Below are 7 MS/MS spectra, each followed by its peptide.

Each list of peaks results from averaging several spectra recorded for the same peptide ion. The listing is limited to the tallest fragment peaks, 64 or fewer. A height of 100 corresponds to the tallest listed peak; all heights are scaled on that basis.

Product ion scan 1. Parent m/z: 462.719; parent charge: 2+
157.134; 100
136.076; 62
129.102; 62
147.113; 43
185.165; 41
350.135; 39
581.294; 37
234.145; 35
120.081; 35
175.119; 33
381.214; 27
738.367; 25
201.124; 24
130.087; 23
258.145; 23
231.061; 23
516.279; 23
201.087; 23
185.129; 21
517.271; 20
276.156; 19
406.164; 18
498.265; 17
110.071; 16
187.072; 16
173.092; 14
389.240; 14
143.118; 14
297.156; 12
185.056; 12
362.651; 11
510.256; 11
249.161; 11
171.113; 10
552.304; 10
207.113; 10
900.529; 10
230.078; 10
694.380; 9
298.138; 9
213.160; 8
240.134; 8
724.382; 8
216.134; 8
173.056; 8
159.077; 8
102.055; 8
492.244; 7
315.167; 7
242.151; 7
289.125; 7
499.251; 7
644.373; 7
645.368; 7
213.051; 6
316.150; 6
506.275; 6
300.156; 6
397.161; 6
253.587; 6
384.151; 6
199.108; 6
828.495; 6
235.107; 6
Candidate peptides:
  DN[+0.9840]LAEFSK [99%]
Modified residues: deamidation on N2 | Cleavages seen: 6 of 7 | Taxon: Escherichia coli
Fragment ions:
157.134; 100 <unknown>
136.076; 62 <unknown>
129.102; 62 <y1-H2O>
147.113; 43 <y1>
185.165; 41 <unknown>
350.135; 39 <unknown>
581.294; 37 <y5>
234.145; 35 <y2>
120.081; 35 <imm. F>
175.119; 33 <unknown>
381.214; 27 <y3>
738.367; 25 <unknown>
201.124; 24 <unknown>
130.087; 23 <y1-NH3>
258.145; 23 <unknown>
231.061; 23 <b2>
516.279; 23 <unknown>
201.087; 23 <unknown>
185.129; 21 <unknown>
517.271; 20 <unknown>
276.156; 19 <unknown>
406.164; 18 <unknown>
498.265; 17 <unknown>
110.071; 16 <unknown>
187.072; 16 <unknown>
173.092; 14 <unknown>
389.240; 14 <unknown>
143.118; 14 <unknown>
297.156; 12 <unknown>
185.056; 12 <unknown>
362.651; 11 <unknown>
510.256; 11 <y4>
249.161; 11 <unknown>
171.113; 10 <unknown>
552.304; 10 <unknown>
207.113; 10 <unknown>
900.529; 10 <unknown>
230.078; 10 <unknown>
694.380; 9 <y6>
298.138; 9 <unknown>
213.160; 8 <unknown>
240.134; 8 <unknown>
724.382; 8 <unknown>
216.134; 8 <y2-H2O>
173.056; 8 <unknown>
159.077; 8 <unknown>
102.055; 8 <imm. E>
492.244; 7 <y4-H2O>
315.167; 7 <unknown>
242.151; 7 <unknown>
289.125; 7 <unknown>
499.251; 7 <unknown>
644.373; 7 <unknown>
645.368; 7 <unknown>
213.051; 6 <b2-H2O>
316.150; 6 <a3>
506.275; 6 <unknown>
300.156; 6 <int. N[+0.9840]LA>
397.161; 6 <unknown>
253.587; 6 <unknown>
384.151; 6 <unknown>
199.108; 6 <unknown>
828.495; 6 <unknown>
235.107; 6 <unknown>

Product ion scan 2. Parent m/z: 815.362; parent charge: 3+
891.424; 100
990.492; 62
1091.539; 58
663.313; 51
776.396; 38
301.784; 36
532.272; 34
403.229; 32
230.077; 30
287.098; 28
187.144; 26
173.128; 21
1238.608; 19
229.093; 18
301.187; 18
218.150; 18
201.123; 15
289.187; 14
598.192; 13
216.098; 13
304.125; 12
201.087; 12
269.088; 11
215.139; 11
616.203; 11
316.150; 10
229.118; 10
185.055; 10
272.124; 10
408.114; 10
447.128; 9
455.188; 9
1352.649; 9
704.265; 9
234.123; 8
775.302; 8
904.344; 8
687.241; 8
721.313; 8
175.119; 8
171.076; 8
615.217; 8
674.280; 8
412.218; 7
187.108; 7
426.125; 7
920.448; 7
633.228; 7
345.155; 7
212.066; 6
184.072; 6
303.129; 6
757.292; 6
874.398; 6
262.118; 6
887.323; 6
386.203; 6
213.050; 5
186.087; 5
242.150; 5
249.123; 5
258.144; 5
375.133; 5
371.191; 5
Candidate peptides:
  DNGC[+57.0215]SVAAESTNFTVDLMENAAK [99%]
Modified residues: carbamidomethylation on C4 | Cleavages seen: 18 of 22 | Taxon: Escherichia coli
Fragment ions:
891.424; 100 <y8>
990.492; 62 <y9>
1091.539; 58 <y10>
663.313; 51 <y6>
776.396; 38 <y7>
301.784; 36 <unknown>
532.272; 34 <y5>
403.229; 32 <y4>
230.077; 30 <b2>
287.098; 28 <b3>
187.144; 26 <unknown>
173.128; 21 <unknown>
1238.608; 19 <y11>
229.093; 18 <unknown>
301.187; 18 <unknown>
218.150; 18 <y2>
201.123; 15 <y2-NH3>
289.187; 14 <y3>
598.192; 13 <unknown>
216.098; 13 <int. TN>
304.125; 12 <unknown>
201.087; 12 <int. AE>
269.088; 11 <b3-H2O>
215.139; 11 <unknown>
616.203; 11 <b6-NH3>
316.150; 10 <int. TVD>
229.118; 10 <int. DL>
185.055; 10 <unknown>
272.124; 10 <int. AAE>
408.114; 10 <unknown>
447.128; 9 <b4>
455.188; 9 <unknown>
1352.649; 9 <y12>
704.265; 9 <b7>
234.123; 8 <int. NF-CO>
775.302; 8 <b8>
904.344; 8 <b9>
687.241; 8 <b7-NH3>
721.313; 8 <unknown>
175.119; 8 <unknown>
171.076; 8 <unknown>
615.217; 8 <b6-H2O>
674.280; 8 <unknown>
412.218; 7 <unknown>
187.108; 7 <int. SV>
426.125; 7 <unknown>
920.448; 7 <unknown>
633.228; 7 <b6>
345.155; 7 <unknown>
212.066; 6 <b2-H2O>
184.072; 6 <unknown>
303.129; 6 <int. STN>
757.292; 6 <b8-H2O>
874.398; 6 <y8-NH3>
262.118; 6 <int. NF>
887.323; 6 <b9-NH3>
386.203; 6 <y4-NH3>
213.050; 5 <b2-NH3>
186.087; 5 <int. NA>
242.150; 5 <int. VAA>
249.123; 5 <int. FT>
258.144; 5 <int. SVA>
375.133; 5 <int. MEN>
371.191; 5 <int. VAAE>

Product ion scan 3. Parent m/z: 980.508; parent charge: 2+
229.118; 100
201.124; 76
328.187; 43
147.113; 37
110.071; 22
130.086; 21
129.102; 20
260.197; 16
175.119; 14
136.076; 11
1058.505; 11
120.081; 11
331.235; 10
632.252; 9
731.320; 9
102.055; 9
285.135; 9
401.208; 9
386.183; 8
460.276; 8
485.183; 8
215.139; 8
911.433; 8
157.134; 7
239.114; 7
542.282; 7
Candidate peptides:
  DLVVDMTHFIESLEAIK [99%]
Modified residues: none | Cleavages seen: 9 of 16 | Taxon: Escherichia coli
Fragment ions:
229.118; 100 <b2>
201.124; 76 <a2>
328.187; 43 <b3>
147.113; 37 <y1>
110.071; 22 <imm. H>
130.086; 21 <y1-NH3>
129.102; 20 <y1-H2O>
260.197; 16 <y2>
175.119; 14 <unknown>
136.076; 11 <unknown>
1058.505; 11 <b9>
120.081; 11 <imm. F>
331.235; 10 <y3>
632.252; 9 <unknown>
731.320; 9 <unknown>
102.055; 9 <imm. E>
285.135; 9 <int. HF>
401.208; 9 <int. SLEA>
386.183; 8 <int. THF>
460.276; 8 <y4>
485.183; 8 <int. DMTH>
215.139; 8 <unknown>
911.433; 8 <b8>
157.134; 7 <unknown>
239.114; 7 <int. TH>
542.282; 7 <b5>

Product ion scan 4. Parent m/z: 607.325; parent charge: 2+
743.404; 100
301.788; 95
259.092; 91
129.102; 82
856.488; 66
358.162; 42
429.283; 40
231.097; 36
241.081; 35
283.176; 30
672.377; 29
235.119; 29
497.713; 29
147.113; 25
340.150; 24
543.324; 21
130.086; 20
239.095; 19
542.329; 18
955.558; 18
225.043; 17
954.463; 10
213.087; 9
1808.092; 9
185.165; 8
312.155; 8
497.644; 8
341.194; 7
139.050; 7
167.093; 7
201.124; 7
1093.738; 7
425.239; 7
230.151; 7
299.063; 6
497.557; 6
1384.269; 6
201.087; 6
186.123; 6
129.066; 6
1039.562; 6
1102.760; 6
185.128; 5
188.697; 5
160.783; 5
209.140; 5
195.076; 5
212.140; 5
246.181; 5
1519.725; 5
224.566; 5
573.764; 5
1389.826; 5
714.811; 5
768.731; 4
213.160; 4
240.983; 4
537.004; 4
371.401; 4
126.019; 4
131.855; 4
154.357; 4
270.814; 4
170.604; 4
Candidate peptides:
  EEVIAENPGKK [99%]
Modified residues: none | Cleavages seen: 6 of 10 | Taxon: Escherichia coli
Fragment ions:
743.404; 100 <y7>
301.788; 95 <unknown>
259.092; 91 <b2>
129.102; 82 <y1-H2O>
856.488; 66 <y8>
358.162; 42 <b3>
429.283; 40 <y4>
231.097; 36 <a2>
241.081; 35 <b2-H2O>
283.176; 30 <int. PGK>
672.377; 29 <unknown>
235.119; 29 <unknown>
497.713; 29 <unknown>
147.113; 25 <y1>
340.150; 24 <b3-H2O>
543.324; 21 <y5>
130.086; 20 <y1-NH3>
239.095; 19 <unknown>
542.329; 18 <unknown>
955.558; 18 <y9>
225.043; 17 <unknown>
954.463; 10 <unknown>
213.087; 9 <unknown>
1808.092; 9 <unknown>
185.165; 8 <int. VI-CO>
312.155; 8 <unknown>
497.644; 8 <unknown>
341.194; 7 <unknown>
139.050; 7 <unknown>
167.093; 7 <unknown>
201.124; 7 <unknown>
1093.738; 7 <unknown>
425.239; 7 <unknown>
230.151; 7 <unknown>
299.063; 6 <unknown>
497.557; 6 <unknown>
1384.269; 6 <unknown>
201.087; 6 <int. AE>
186.123; 6 <int. GK>
129.066; 6 <unknown>
1039.562; 6 <unknown>
1102.760; 6 <unknown>
185.128; 5 <int. IA>
188.697; 5 <unknown>
160.783; 5 <unknown>
209.140; 5 <unknown>
195.076; 5 <unknown>
212.140; 5 <unknown>
246.181; 5 <unknown>
1519.725; 5 <unknown>
224.566; 5 <unknown>
573.764; 5 <unknown>
1389.826; 5 <unknown>
714.811; 5 <unknown>
768.731; 4 <unknown>
213.160; 4 <int. VI>
240.983; 4 <unknown>
537.004; 4 <unknown>
371.401; 4 <unknown>
126.019; 4 <unknown>
131.855; 4 <unknown>
154.357; 4 <unknown>
270.814; 4 <unknown>
170.604; 4 <unknown>

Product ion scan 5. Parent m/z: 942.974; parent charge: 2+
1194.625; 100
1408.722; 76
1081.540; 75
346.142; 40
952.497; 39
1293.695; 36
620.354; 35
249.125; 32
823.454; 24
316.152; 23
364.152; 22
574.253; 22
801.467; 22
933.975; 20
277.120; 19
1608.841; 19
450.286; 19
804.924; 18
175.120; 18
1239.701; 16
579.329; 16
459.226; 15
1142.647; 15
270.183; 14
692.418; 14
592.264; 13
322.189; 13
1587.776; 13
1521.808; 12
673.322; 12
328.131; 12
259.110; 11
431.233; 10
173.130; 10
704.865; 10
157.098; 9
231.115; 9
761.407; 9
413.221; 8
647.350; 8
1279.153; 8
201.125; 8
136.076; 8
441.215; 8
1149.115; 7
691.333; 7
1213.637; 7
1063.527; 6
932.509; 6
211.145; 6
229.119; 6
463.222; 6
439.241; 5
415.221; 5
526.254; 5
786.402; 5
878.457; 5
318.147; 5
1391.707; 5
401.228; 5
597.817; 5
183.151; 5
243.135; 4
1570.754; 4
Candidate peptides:
  EFSIDVLEEMLEKFR [99%]
Modified residues: none | Cleavages seen: 14 of 14 | Taxon: Escherichia coli
Fragment ions:
1194.625; 100 <y9>
1408.722; 76 <y11>
1081.540; 75 <y8>
346.142; 40 <b3-H2O>
952.497; 39 <y7>
1293.695; 36 <y10>
620.354; 35 <unknown>
249.125; 32 <a2>
823.454; 24 <y6>
316.152; 23 <int. SID>
364.152; 22 <b3>
574.253; 22 <b5-H2O>
801.467; 22 <unknown>
933.975; 20 <parent-H2O^2>
277.120; 19 <b2>
1608.841; 19 <y13>
450.286; 19 <y3>
804.924; 18 <y13^2>
175.120; 18 <y1>
1239.701; 16 <unknown>
579.329; 16 <y4>
459.226; 15 <b4-H2O>
1142.647; 15 <unknown>
270.183; 14 <unknown>
692.418; 14 <y5>
592.264; 13 <b5>
322.189; 13 <y2>
1587.776; 13 <unknown>
1521.808; 12 <y12>
673.322; 12 <b6-H2O>
328.131; 12 <unknown>
259.110; 11 <b2-H2O>
431.233; 10 <unknown>
173.130; 10 <int. SI-CO>
704.865; 10 <y11^2>
157.098; 9 <unknown>
231.115; 9 <unknown>
761.407; 9 <y12^2>
413.221; 8 <unknown>
647.350; 8 <y10^2>
1279.153; 8 <unknown>
201.125; 8 <int. SI>
136.076; 8 <unknown>
441.215; 8 <unknown>
1149.115; 7 <unknown>
691.333; 7 <b6>
1213.637; 7 <unknown>
1063.527; 6 <y8-H2O>
932.509; 6 <unknown>
211.145; 6 <unknown>
229.119; 6 <int. ID>
463.222; 6 <int. FSID>
439.241; 5 <unknown>
415.221; 5 <int. SIDV>
526.254; 5 <unknown>
786.402; 5 <b7-H2O>
878.457; 5 <y14^2>
318.147; 5 <unknown>
1391.707; 5 <y11-NH3>
401.228; 5 <unknown>
597.817; 5 <y9^2>
183.151; 5 <unknown>
243.135; 4 <int. LE>
1570.754; 4 <unknown>

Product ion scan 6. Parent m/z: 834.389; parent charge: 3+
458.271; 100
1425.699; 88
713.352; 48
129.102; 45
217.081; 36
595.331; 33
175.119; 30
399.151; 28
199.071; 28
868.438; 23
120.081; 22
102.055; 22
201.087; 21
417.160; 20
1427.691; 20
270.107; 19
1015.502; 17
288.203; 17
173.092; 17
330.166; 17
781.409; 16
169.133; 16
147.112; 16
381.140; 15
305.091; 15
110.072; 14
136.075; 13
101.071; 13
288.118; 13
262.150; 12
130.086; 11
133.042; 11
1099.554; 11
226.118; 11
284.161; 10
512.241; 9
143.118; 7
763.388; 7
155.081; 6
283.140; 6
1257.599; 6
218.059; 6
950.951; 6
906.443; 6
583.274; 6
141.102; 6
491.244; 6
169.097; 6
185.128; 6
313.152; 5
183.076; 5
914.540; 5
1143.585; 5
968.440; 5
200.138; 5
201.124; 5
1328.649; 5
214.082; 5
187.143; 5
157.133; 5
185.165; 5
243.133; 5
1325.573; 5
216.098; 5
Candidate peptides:
  EASEIAASGC[+57.0215]VPAN[+0.9840]QFSWHPVSR [99%]
Modified residues: carbamidomethylation on C10 and deamidation on N14 | Cleavages seen: 13 of 22 | Taxon: Escherichia coli
Fragment ions:
458.271; 100 <y4>
1425.699; 88 <unknown>
713.352; 48 <unknown>
129.102; 45 <unknown>
217.081; 36 <int. SE>
595.331; 33 <y5>
175.119; 30 <y1>
399.151; 28 <b4-H2O>
199.071; 28 <int. SE-H2O>
868.438; 23 <y7>
120.081; 22 <imm. F>
102.055; 22 <a1>
201.087; 21 <b2>
417.160; 20 <b4>
1427.691; 20 <unknown>
270.107; 19 <b3-H2O>
1015.502; 17 <y8>
288.203; 17 <unknown>
173.092; 17 <a2>
330.166; 17 <int. SEI>
781.409; 16 <y6>
169.133; 16 <unknown>
147.112; 16 <unknown>
381.140; 15 <unknown>
305.091; 15 <int. SGC[+57.0215]>
110.072; 14 <imm. H>
136.075; 13 <unknown>
101.071; 13 <imm. Q>
288.118; 13 <b3>
262.150; 12 <y2>
130.086; 11 <unknown>
133.042; 11 <imm. C(cam)>
1099.554; 11 <unknown>
226.118; 11 <unknown>
284.161; 10 <int. PVS>
512.241; 9 <b5-H2O>
143.118; 7 <unknown>
763.388; 7 <y13^2>
155.081; 6 <unknown>
283.140; 6 <unknown>
1257.599; 6 <unknown>
218.059; 6 <int. GC[+57.0215]>
950.951; 6 <y17^2>
906.443; 6 <unknown>
583.274; 6 <b6-H2O>
141.102; 6 <int. PA-CO>
491.244; 6 <unknown>
169.097; 6 <int. PA>
185.128; 6 <int. IA>
313.152; 5 <unknown>
183.076; 5 <b2-H2O>
914.540; 5 <unknown>
1143.585; 5 <y9>
968.440; 5 <unknown>
200.138; 5 <unknown>
201.124; 5 <unknown>
1328.649; 5 <unknown>
214.082; 5 <unknown>
187.143; 5 <unknown>
157.133; 5 <int. IA-CO>
185.165; 5 <unknown>
243.133; 5 <int. EI>
1325.573; 5 <unknown>
216.098; 5 <int. ASG>

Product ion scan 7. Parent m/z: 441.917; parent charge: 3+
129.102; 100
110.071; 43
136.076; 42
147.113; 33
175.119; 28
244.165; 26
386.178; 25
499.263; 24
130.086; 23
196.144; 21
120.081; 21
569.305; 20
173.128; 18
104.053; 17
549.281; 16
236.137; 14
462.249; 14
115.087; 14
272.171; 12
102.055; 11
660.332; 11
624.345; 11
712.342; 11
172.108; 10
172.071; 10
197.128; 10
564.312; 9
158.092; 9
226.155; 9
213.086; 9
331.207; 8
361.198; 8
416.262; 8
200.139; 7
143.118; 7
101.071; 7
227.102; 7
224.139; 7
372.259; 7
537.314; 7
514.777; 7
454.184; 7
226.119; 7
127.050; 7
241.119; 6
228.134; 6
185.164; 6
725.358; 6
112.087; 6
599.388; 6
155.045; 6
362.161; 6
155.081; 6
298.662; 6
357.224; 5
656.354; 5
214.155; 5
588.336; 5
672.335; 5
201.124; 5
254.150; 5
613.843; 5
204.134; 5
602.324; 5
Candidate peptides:
  DNRLPENLKPK [99%]
Modified residues: none | Cleavages seen: 7 of 10 | Taxon: Escherichia coli
Fragment ions:
129.102; 100 <y1-H2O>
110.071; 43 <unknown>
136.076; 42 <unknown>
147.113; 33 <y1>
175.119; 28 <unknown>
244.165; 26 <y2>
386.178; 25 <b3>
499.263; 24 <b4>
130.086; 23 <y1-NH3>
196.144; 21 <unknown>
120.081; 21 <unknown>
569.305; 20 <unknown>
173.128; 18 <unknown>
104.053; 17 <unknown>
549.281; 16 <unknown>
236.137; 14 <unknown>
462.249; 14 <unknown>
115.087; 14 <unknown>
272.171; 12 <unknown>
102.055; 11 <imm. E>
660.332; 11 <unknown>
624.345; 11 <unknown>
712.342; 11 <unknown>
172.108; 10 <unknown>
172.071; 10 <unknown>
197.128; 10 <unknown>
564.312; 9 <unknown>
158.092; 9 <unknown>
226.155; 9 <y2-H2O>
213.086; 9 <unknown>
331.207; 8 <unknown>
361.198; 8 <unknown>
416.262; 8 <unknown>
200.139; 7 <unknown>
143.118; 7 <unknown>
101.071; 7 <unknown>
227.102; 7 <unknown>
224.139; 7 <unknown>
372.259; 7 <y3>
537.314; 7 <unknown>
514.777; 7 <unknown>
454.184; 7 <unknown>
226.119; 7 <unknown>
127.050; 7 <unknown>
241.119; 6 <unknown>
228.134; 6 <unknown>
185.164; 6 <unknown>
725.358; 6 <b6>
112.087; 6 <imm. R-NH3>
599.388; 6 <y5>
155.045; 6 <unknown>
362.161; 6 <unknown>
155.081; 6 <unknown>
298.662; 6 <b5^2>
357.224; 5 <unknown>
656.354; 5 <unknown>
214.155; 5 <unknown>
588.336; 5 <unknown>
672.335; 5 <unknown>
201.124; 5 <unknown>
254.150; 5 <unknown>
613.843; 5 <unknown>
204.134; 5 <unknown>
602.324; 5 <unknown>

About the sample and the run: Species: Escherichia coli. Fragmented by HCD.